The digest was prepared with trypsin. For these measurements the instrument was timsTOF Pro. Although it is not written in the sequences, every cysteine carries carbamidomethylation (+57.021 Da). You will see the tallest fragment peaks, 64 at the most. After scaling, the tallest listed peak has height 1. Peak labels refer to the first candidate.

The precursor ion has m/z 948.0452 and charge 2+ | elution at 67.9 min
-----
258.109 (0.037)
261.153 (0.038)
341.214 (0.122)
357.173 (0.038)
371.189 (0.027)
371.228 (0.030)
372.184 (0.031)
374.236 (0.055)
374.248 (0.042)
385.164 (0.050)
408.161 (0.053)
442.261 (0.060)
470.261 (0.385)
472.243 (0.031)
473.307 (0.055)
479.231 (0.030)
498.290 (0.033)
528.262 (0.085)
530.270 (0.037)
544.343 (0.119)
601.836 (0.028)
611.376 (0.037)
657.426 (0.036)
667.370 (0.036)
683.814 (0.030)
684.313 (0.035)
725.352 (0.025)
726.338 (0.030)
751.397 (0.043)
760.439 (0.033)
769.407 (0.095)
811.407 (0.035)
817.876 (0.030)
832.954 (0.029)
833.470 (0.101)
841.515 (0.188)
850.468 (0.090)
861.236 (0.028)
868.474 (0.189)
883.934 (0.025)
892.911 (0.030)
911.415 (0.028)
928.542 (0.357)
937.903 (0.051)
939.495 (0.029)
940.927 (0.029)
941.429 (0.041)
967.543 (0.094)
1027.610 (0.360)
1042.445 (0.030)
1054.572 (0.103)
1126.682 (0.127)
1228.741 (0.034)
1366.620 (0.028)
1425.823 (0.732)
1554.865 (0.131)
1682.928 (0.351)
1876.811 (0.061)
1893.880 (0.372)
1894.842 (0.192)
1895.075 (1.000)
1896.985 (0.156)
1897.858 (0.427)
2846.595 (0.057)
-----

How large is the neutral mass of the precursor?
1894.076 Da = 2 × (m/z − 1.00728).

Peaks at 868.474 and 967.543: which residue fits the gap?
Measured gap 99.069 versus residue mass 99.068: a match to valine (V).

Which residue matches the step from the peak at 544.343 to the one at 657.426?
A gap of 113.083 fits leucine or isoleucine (L/I), residue mass 113.084.

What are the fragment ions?
mz,ion
258.109,QE internal
261.153,y(2)
341.214,b(3)
357.173,VQE internal
371.189,VSPS internal
371.228,SIAV internal
374.236,y(3)
442.261,a(4)
470.261,b(4)
473.307,y(4)
498.290,PTTVV internal
544.343,y(5)
657.426,y(6)
751.397,b(7)-H2O
769.407,b(7)
832.954,y(16)-H2O^2+
841.515,y(8)
850.468,b(8)-H2O
868.474,b(8)
928.542,y(9)
967.543,b(9)
1027.610,y(10)
1054.572,b(10)
1126.682,y(11)
1425.823,y(14)
1554.865,y(15)
1682.928,y(16)
1895.075,precursor

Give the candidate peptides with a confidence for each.
  LVQEPTTVVSPSIAVINK (prob. 99%)

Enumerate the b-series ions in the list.
b3, b4, b7, b8, b9 and b10.

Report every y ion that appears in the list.
y2, y3, y4, y5, y6, y8, y9, y10, y11, y14, y15 and y16.